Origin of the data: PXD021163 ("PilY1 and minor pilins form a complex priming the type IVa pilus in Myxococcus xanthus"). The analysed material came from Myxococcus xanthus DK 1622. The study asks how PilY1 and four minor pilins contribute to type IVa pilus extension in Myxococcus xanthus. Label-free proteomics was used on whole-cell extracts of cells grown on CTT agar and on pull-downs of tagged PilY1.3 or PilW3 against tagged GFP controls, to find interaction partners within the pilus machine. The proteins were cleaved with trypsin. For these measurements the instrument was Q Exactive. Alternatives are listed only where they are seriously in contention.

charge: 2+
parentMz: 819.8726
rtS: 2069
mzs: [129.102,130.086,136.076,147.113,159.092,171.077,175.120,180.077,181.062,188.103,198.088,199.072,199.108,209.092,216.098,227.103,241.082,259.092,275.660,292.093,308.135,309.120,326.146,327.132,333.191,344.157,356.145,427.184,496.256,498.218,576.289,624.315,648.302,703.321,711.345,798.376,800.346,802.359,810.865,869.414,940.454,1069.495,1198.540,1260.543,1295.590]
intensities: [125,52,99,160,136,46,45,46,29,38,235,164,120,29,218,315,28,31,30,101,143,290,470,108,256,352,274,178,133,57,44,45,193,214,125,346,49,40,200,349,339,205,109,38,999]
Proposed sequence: QSQPEEAASSQYWK
Estimated probability: 99%
Competing matches: n/a
Calculated mass: 1637.7322 Da
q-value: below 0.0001
Protein match: Methyltransferase type 12 domain-containing protein (MXAN_4620, Q1D3I5)
Protein positions: 60-73
Species: Myxococcus xanthus
Stretches of unproven order: Q1-S2
Fragment annotation: y1-H2O at 129.102, y1-NH3 at 130.086, immonium Y at 136.076, y1 at 147.113, immonium W at 159.092, a2 at 188.103, b2-H2O at 198.088, b2-NH3 at 199.072, internal PE-CO at 199.108, internal PE-H2O at 209.092, b2 at 216.098, internal PE at 227.103, internal EE-H2O at 241.082, internal EE at 259.092, b3-H2O at 326.146, b3-NH3 at 327.132, y2 at 333.191, b3 at 344.157, internal PEE at 356.145, internal PEEA at 427.184, y3 at 496.256, internal PEEAA at 498.218, y4 at 624.315, y11^2+ at 648.302, y12-H2O^2+ at 703.321, y5 at 711.345, y6 at 798.376, parent-H2O^2+ at 810.865, y7 at 869.414, y8 at 940.454, y9 at 1069.495, y10 at 1198.540, y11 at 1295.590